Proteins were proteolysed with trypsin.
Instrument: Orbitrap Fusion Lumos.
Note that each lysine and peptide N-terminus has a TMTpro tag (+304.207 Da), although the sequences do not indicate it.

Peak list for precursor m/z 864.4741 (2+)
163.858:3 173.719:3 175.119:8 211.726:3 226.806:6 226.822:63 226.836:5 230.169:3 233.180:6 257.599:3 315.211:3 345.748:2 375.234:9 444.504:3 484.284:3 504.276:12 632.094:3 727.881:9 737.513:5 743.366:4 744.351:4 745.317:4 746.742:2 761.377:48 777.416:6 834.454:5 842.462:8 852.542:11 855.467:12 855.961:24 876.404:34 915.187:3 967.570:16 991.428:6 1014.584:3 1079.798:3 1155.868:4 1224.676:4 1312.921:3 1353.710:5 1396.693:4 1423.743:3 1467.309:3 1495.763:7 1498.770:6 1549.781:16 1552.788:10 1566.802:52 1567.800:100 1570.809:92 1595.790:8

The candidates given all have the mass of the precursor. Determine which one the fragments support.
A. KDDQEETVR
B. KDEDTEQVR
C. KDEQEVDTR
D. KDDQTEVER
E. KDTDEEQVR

KDDQEETVR, candidate A.

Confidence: 0.99
Fragment annotation:
m/z 761.377: y6
m/z 876.404: y7
m/z 855.961: parent-NH3++
m/z 967.570: b3
m/z 855.467: parent-H2O++
m/z 504.276: y4
m/z 852.542: b2
m/z 727.881: b7++
m/z 375.234: y3
m/z 175.119: y1
m/z 991.428: y8
m/z 777.416: b8++
m/z 737.513: b1
m/z 1353.710: b6
m/z 743.366: y6-H2O
m/z 1224.676: b5
m/z 744.351: y6-NH3